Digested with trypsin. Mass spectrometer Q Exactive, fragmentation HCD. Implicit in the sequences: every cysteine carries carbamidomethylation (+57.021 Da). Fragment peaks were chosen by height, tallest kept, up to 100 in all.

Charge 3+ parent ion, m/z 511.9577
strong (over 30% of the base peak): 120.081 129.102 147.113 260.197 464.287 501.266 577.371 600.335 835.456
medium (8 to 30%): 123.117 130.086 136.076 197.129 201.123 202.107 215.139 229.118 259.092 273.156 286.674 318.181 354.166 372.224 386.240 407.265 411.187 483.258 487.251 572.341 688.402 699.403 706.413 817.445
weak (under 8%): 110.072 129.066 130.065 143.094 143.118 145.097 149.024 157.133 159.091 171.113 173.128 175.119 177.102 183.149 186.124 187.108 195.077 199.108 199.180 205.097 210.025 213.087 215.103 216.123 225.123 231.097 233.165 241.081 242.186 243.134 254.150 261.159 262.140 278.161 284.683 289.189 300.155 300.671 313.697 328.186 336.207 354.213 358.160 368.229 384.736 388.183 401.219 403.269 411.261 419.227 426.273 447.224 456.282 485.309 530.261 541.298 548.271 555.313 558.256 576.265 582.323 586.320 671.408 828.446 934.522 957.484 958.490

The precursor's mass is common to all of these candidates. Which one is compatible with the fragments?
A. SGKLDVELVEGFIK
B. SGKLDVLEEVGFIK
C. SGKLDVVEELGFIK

C, sequence SGKLDVVEELGFIK. Matched b and y ions per candidate: 10 for A, 10 for B and 17 for C.

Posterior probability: 99%
Assigned peaks: 120.081 is Imm-F, 129.102 is y1-H2O, 130.086 is y1-NH3, 143.118 is internal LG-CO, 147.113 is y1, 171.113 is internal LG, 177.102 is internal GF-CO, 186.124 is internal GK, 187.108 is internal DV-CO, 201.123 is internal LD-CO, 205.097 is internal GF, 215.103 is internal DV, 215.139 is internal EL-CO, 225.123 is internal EL-H2O, 229.118 is internal LD, 231.097 is internal EE-CO, 233.165 is internal FI-CO, 241.081 is internal EE-H2O, 242.186 is y2-H2O, 243.134 is internal EL, 259.092 is internal EE, 260.197 is y2, 261.159 is internal FI, 273.156 is b3, 289.189 is y5^2, 300.155 is internal ELG, 300.671 is b6^2, 318.181 is internal LGF, 328.186 is internal LDV, 358.160 is internal VEE, 368.229 is b4-H2O, 386.240 is b4, 407.265 is y3, 447.224 is internal ELGF, 456.282 is internal KLDV, 464.287 is y4, 483.258 is b5-H2O, 501.266 is b5, 572.341 is a6, 577.371 is y5, 582.323 is b6-H2O, 600.335 is b6, 671.408 is a7, 688.402 is y6-H2O, 699.403 is b7, 706.413 is y6, 817.445 is y7-H2O, 828.446 is b8, 835.456 is y7, 934.522 is y8, 957.484 is b9, 958.490 is b9+i